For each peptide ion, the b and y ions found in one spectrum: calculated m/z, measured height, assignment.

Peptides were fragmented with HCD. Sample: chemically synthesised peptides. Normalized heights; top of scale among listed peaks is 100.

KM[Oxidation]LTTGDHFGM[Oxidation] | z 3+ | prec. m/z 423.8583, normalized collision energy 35
166.053 100 y1+
195.114 16 b3++
223.075 15 y2+
245.638 3 b4++
276.138 19 b2+
296.162 2 b5++
370.143 7 y3+
382.186 5 b7++
389.222 33 b3+
441.177 3 y8++
450.716 29 b8++
490.269 23 b4+
507.202 8 y4+
524.250 5 b9++
552.761 14 b10++
622.229 6 y5+
679.250 29 y6+
763.365 14 b7+
780.298 7 y7+
900.424 3 b8+

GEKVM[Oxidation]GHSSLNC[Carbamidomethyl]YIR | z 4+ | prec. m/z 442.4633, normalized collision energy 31
144.605 1 y2++
175.119 47 y1+
187.071 9 b2+
288.203 100 y2+
306.152 6 y4++
310.476 2 b9+++
315.166 5 b3+
363.174 3 y5++
378.179 8 b7++
386.185 2 b11+++
414.235 5 b4+
419.716 2 y6++
421.695 5 b8++
451.266 48 y3+
465.211 10 b9++
521.753 13 b10++
561.270 4 b5+
578.774 19 b11++
611.297 26 y4+
618.292 4 b6+
725.340 4 y5+
842.383 3 b8+
929.415 2 b9+

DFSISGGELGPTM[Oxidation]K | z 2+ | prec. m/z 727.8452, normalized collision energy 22
147.113 8 y1+
263.103 34 b2+
294.148 7 y2+
350.135 62 b3+
395.196 2 y3+
396.202 1 y7++
453.223 1 y9++
463.219 18 b4+
492.249 39 y4+
496.740 8 y10++
549.270 61 y5+
550.251 31 b5+
553.282 15 y11++
596.798 32 y12++
607.272 4 b6+
662.354 20 y6+
664.294 2 b7+
670.332 2 y13++
791.397 5 y7+
793.336 8 b8+
848.418 15 y8+
905.440 43 y9+
906.420 23 b9+
963.442 7 b10+
992.472 100 y10+
1060.495 1 b11+
1105.556 12 y11+
1161.542 1 b12+
1192.588 13 y12+
1308.578 2 b13+

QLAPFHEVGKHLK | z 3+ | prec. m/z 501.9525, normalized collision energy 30
147.113 20 y1+
199.132 1 y3++
242.150 8 b2+
260.197 16 y2+
291.690 1 y5++
313.187 4 b3+
341.224 3 y6++
397.256 15 y3+
405.745 3 y7++
474.275 44 y8++
525.351 2 y4+
547.809 26 y9++
582.372 21 y5+
596.335 100 y10++
622.830 8 b11++
631.854 69 y11++
679.372 5 b12++
681.441 23 y6+
810.483 23 y7+
947.542 10 y8+
1094.611 3 y9+
1191.663 1 y10+

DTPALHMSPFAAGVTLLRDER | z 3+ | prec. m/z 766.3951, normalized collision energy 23
175.119 9 y1+
217.082 4 b2+
304.162 63 y2+
385.172 15 b4+
498.256 14 b5+
549.258 3 b10++
635.315 15 b6+
698.340 4 b14++
722.899 13 y13++
831.935 62 y15++
853.387 3 b8+
900.465 100 y16++
939.998 8 b18++
957.007 19 y17++
992.525 11 y18++
997.512 96 b19++
1041.052 14 y19++
1062.033 6 b20++

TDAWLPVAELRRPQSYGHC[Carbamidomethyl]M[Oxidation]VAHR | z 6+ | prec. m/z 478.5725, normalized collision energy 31
156.593 3 y2++
175.119 50 y1+
217.082 100 b2+
288.119 29 b3+
312.178 20 y2+
315.163 3 y5++
383.215 53 y3+
395.178 31 y6++
474.198 6 b4+
482.283 50 y4+
629.319 20 y5+
695.339 6 y17+++
728.362 7 y18+++
760.713 20 y19+++

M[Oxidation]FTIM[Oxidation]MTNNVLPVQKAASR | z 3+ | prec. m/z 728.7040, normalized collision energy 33
175.119 13 y1+
262.151 2 y2+
295.111 28 b2+
333.188 3 y3+
396.159 10 b3+
404.225 8 y4+
428.754 15 y8++
485.296 3 y9++
532.320 6 y5+
648.873 2 y12++
660.379 10 y6+
699.397 3 y13++
759.447 6 y7+
838.435 12 y15++
856.500 100 y8+
894.977 7 y16++
945.500 8 y17++
969.584 30 y9+
1068.652 3 y10+
1182.695 3 y11+

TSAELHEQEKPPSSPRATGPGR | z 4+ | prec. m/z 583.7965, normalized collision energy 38
175.119 8 y1+
189.087 10 b2+
361.528 3 y11+++
393.879 15 y12+++
493.262 5 y10++
541.789 31 y11++
590.315 100 y12++
610.978 20 y17+++
648.673 8 y18+++
654.363 14 y13++
691.687 5 y19+++
715.366 14 y20+++
718.884 10 y14++
744.377 11 y21+++
782.913 17 y15++
847.434 18 y16++
896.411 4 b8+

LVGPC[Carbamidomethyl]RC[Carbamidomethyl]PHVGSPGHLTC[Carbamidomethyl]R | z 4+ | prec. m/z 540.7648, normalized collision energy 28
175.119 6 y1+
213.160 14 b2+
270.181 2 b3+
343.674 12 y5++
420.711 12 y7++
436.197 26 y3+
492.738 9 y9++
527.265 2 b5+
537.926 15 b15+++
539.258 8 b9++
542.272 9 y10++
549.281 35 y4+
575.621 3 b16+++
588.792 6 b10++
617.303 7 b11++
630.959 11 y16+++
649.966 100 y17+++
682.989 13 y18+++
686.340 3 y5+
737.856 44 b14++
739.343 7 y13++
806.385 8 b15++
840.414 12 y7+
843.396 7 b7+
984.468 7 y9+

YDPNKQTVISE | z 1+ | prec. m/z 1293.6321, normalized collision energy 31
279.098 4 b2+
376.150 5 b3+
490.193 14 b4+
618.288 25 b5+
676.351 6 y6+
746.347 79 b6+
804.446 22 y7+
847.394 38 b7+
918.489 14 y8+
946.463 72 b8+
1015.542 100 y9+
1059.547 48 b9+
1146.579 11 b10+

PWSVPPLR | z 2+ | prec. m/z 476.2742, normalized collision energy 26
175.119 3 y1+
241.658 2 y4++
284.139 42 b2+
371.171 15 b3+
385.256 2 y3+
427.748 3 y7++
470.240 6 b4+
482.309 69 y4+
567.293 1 b5+
581.377 12 y5+
668.409 100 y6+
777.429 1 b7+
854.488 25 y7+